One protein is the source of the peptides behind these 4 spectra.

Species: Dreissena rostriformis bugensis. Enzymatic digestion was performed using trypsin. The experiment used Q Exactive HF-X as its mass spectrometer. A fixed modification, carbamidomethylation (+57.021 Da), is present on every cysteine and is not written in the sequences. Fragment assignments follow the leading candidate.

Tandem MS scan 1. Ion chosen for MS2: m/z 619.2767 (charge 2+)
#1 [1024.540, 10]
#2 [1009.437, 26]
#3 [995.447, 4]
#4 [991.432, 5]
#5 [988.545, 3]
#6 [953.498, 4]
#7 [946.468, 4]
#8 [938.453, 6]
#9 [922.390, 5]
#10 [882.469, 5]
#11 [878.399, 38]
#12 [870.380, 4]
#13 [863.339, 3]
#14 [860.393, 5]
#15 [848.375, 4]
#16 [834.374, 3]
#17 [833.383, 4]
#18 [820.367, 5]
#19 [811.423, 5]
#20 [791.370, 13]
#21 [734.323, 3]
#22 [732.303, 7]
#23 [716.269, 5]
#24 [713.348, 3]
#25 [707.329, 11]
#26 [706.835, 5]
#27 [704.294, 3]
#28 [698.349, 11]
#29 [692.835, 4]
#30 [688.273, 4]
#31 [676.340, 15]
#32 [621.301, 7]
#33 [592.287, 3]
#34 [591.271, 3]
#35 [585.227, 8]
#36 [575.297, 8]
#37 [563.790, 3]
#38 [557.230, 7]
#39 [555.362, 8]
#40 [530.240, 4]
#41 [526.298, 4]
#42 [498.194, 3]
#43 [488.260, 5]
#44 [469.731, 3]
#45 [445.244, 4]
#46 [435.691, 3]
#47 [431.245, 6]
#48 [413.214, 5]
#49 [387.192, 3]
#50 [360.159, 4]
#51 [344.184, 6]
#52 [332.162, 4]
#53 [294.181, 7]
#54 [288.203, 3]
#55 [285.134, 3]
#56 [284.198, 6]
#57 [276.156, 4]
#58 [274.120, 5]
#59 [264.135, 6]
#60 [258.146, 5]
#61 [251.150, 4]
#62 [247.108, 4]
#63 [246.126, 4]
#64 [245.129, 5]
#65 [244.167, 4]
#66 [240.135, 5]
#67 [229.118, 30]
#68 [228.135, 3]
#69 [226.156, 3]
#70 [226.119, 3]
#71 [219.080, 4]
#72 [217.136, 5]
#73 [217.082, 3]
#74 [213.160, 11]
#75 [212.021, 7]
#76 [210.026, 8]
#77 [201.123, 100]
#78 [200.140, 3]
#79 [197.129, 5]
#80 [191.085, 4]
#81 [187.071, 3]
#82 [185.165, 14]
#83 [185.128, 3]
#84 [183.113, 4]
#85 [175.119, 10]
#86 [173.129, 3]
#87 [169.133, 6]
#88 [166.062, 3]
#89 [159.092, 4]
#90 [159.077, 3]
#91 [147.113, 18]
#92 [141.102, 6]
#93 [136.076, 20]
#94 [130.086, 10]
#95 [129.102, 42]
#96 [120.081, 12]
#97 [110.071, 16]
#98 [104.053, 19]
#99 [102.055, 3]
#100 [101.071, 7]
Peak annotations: 147.11 (y1 +K); 294.18 (y2 +F); 431.25 (y3 +H); 488.26 (y4 +G); 575.30 (y5 +S); 676.34 (y6 +T); 791.37 (y7 +D); 878.40 (y8 +S); 1009.44 (y9 +M); 229.12 (b2 +DI); 360.16 (b3 +M); 129.10 (y1-H2O); 130.09 (y1-NH3); 860.39 (y8-H2O); 991.43 (y9-H2O); 201.12 (a2); 332.16 (a3); 191.09 (int. MS-CO); 217.08 (int. DT); 219.08 (int. MS); 285.13 (int. HF); 104.05 (imm(M)); 110.07 (imm(H)); 120.08 (imm(F))
Possible sequences: {"DIMSDTSGHFK": "high"}

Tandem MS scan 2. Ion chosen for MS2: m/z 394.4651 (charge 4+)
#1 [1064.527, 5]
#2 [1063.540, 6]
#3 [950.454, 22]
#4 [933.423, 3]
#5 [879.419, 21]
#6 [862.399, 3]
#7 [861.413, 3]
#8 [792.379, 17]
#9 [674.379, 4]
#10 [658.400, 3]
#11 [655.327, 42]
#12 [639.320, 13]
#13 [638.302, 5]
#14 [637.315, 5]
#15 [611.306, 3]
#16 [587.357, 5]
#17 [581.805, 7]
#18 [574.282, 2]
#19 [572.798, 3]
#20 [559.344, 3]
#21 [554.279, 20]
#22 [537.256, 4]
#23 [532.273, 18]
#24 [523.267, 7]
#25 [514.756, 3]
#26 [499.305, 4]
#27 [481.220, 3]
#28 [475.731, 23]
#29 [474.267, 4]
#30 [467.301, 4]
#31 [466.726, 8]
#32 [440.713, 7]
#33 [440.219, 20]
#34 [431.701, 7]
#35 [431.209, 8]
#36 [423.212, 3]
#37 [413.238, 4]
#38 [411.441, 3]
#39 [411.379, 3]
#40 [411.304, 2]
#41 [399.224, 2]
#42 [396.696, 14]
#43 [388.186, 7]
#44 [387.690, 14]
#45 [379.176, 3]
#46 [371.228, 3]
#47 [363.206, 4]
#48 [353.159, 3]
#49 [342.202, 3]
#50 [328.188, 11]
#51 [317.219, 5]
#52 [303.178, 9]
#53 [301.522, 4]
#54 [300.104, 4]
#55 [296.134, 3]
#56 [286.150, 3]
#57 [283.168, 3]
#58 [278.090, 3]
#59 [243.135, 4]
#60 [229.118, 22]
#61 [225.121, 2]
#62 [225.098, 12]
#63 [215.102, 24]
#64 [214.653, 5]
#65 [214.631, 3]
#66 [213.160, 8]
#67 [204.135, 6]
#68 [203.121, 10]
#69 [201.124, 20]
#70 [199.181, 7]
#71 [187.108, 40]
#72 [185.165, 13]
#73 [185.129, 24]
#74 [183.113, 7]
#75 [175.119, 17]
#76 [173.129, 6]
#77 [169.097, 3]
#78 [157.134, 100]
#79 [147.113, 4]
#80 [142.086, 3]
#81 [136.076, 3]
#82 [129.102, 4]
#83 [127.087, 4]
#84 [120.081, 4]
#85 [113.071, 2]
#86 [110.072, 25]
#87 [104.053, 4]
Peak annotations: 175.12 (y1 +R); 303.18 (y2 +Q); 554.28 (y4 +NH); 655.33 (y5 +T); 792.38 (y6 +H); 396.70 (y6++); 879.42 (y7 +S); 950.45 (y8 +A); 475.73 (y8++); 1063.54 (y9 +L); 532.27 (y9++); 581.81 (y10++ +V); 639.32 (y11++ +D); 185.13 (b2 +AI); 413.24 (b4 +ID); 286.15 (y2-NH3); 423.21 (y3-NH3); 537.26 (y4-NH3); 637.32 (y5-H2O); 638.30 (y5-NH3); 387.69 (y6-H2O++); 388.19 (y6-NH3++); 861.41 (y7-H2O); 862.40 (y7-NH3); 431.21 (y7-H2O++); 431.70 (y7-NH3++); 933.42 (y8-NH3); 466.73 (y8-H2O++); 523.27 (y9-H2O++); 572.80 (y10-H2O++); 157.13 (a2); 185.17 (int. VL-CO); 187.11 (int. DV-CO); 201.12 (int. ID-CO); 213.16 (int. VL); 215.10 (int. DV); 225.10 (int. SH); 229.12 (int. ID); 296.13 (int. ASH); 328.19 (int. IDV); 342.20 (int. IID); 353.16 (int. HTN); 371.23 (int. VLAS); 399.22 (int. DVLA); 110.07 (imm(H))
Possible sequences: {"AIIDVLASHTNHQR": "high"}

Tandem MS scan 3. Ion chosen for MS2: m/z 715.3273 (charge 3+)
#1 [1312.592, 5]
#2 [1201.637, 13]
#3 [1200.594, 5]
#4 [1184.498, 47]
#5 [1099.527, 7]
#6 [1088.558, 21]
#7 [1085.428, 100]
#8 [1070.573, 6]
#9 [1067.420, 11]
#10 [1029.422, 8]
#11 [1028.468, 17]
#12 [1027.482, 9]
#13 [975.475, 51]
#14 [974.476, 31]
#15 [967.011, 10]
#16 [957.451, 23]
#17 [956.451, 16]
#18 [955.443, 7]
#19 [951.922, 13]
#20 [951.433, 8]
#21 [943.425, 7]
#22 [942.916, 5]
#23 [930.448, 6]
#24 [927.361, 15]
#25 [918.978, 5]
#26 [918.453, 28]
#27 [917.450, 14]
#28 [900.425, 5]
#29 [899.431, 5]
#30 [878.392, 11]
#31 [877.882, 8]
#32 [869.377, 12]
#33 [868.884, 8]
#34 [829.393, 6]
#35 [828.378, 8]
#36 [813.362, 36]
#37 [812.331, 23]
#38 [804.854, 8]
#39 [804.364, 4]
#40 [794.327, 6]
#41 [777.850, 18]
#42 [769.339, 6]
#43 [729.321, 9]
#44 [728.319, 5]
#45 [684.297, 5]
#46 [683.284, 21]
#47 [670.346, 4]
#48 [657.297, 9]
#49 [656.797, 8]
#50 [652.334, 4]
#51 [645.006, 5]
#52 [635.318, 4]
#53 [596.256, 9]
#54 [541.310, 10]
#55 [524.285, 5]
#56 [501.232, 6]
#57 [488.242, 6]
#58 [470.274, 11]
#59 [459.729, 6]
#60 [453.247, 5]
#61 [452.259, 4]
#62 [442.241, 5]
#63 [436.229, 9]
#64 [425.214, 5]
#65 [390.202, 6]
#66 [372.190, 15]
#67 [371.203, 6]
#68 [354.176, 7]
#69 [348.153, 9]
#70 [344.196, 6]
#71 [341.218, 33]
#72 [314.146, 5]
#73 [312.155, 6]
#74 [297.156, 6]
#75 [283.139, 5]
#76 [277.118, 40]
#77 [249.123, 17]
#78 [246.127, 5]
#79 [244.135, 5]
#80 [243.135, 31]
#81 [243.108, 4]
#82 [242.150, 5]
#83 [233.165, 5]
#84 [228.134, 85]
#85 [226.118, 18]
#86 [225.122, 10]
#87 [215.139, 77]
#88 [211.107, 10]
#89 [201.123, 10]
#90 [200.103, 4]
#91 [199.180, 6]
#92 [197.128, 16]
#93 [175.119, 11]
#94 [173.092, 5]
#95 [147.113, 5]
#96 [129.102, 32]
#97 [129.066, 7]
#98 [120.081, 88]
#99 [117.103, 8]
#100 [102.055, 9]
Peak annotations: 175.12 (y1 +R); 436.23 (y3 +FN); 596.26 (y4 +C); 683.28 (y5 +S); 812.33 (y6 +E); 927.36 (y7 +D); 1085.43 (y9 +GT); 1184.50 (y10 +V); 1312.59 (y11 +K); 656.80 (y11++); 777.85 (y14++ +GAN); 813.36 (y15++ +A); 877.88 (y16++ +E); 951.43 (y17++ +F); 243.14 (b2 +EL); 390.20 (b3 +F); 794.33 (y6-H2O); 1067.42 (y9-H2O); 769.34 (y14-NH3++); 804.36 (y15-H2O++); 804.85 (y15-NH3++); 868.88 (y16-H2O++); 869.38 (y16-NH3++); 942.92 (y17-NH3++); 225.12 (b2-H2O); 372.19 (b3-H2O); 501.23 (b4-H2O); 1099.53 (b11-NH3); 1200.59 (b12-NH3); 102.06 (a1); 215.14 (a2); 129.07 (int. AG); 200.10 (int. AGA); 243.11 (int. GAN); 249.12 (int. FE-CO); 277.12 (int. FE); 314.15 (int. AGAN); 348.15 (int. FEA); 371.20 (int. GANK); 120.08 (imm(F)); 657.30 (y11++ 13C); 943.43 (y17-NH3++ 13C)
Possible sequences: {"ELFEAGANKVGTDESCFNR": "high"}

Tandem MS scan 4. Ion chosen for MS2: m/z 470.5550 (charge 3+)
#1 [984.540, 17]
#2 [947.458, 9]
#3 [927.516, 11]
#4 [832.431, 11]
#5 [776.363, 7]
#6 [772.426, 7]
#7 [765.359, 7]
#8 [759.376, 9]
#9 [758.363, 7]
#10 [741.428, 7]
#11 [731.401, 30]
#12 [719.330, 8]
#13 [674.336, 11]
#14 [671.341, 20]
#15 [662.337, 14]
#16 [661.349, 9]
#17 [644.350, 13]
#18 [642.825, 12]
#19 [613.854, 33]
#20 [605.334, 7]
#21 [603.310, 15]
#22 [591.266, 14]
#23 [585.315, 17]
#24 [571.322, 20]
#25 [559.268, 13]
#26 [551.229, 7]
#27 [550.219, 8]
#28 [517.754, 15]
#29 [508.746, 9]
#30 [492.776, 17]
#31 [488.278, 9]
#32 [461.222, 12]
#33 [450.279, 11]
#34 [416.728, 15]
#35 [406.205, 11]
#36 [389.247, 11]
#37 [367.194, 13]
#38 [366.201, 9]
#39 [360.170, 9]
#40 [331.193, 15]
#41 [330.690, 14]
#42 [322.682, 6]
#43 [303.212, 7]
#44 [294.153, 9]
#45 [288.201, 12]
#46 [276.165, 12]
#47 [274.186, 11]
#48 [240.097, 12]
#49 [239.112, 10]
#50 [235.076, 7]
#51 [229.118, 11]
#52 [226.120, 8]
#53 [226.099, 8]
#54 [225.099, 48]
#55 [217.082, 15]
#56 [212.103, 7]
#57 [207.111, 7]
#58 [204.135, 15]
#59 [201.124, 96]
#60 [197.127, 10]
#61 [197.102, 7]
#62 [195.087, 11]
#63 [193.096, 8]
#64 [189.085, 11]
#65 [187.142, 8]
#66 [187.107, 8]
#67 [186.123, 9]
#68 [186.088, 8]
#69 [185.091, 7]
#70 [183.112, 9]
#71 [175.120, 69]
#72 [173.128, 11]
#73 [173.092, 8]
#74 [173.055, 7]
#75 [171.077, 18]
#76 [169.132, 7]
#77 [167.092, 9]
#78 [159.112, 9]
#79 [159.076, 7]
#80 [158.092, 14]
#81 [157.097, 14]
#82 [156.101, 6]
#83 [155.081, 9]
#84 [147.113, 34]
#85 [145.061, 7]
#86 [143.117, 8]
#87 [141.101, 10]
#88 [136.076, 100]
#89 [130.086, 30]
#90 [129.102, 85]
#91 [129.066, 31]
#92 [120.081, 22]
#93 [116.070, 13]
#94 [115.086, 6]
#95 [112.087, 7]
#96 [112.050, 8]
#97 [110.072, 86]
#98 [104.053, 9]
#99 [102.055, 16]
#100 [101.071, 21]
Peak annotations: 175.12 (y1 +R); 303.21 (y2 +K); 450.28 (y3 +F); 644.35 (y5 +GH); 322.68 (y5++); 731.40 (y6 +S); 366.20 (y6++); 832.43 (y7 +T); 416.73 (y7++); 947.46 (y8 +D); 517.75 (y9++ +S); 591.27 (y10++ +M[Oxidation]); 229.12 (b2 +DI); 158.09 (y1-NH3); 508.75 (y9-H2O++); 559.27 (y10-CH4SO++); 201.12 (a2); 104.05 (imm(M)); 110.07 (imm(H)); 112.09 (imm(R-NH3)); 120.08 (imm(F))
Possible sequences: {"DIM[Oxidation]SDTSGHFKR": "high"}

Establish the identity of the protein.
Annexin (DPMN_055249, A0A9D4HQH4, Dreissena polymorpha).

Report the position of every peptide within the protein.
AIIDVLASHTNHQR (37-50), DIMSDTSGHFK (140-150), DIMSDTSGHFKR (140-151), ELFEAGANKVGTDESCFNR (178-196).

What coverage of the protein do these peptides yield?
Residues covered: 45; residues in the protein: 319; coverage: 14%.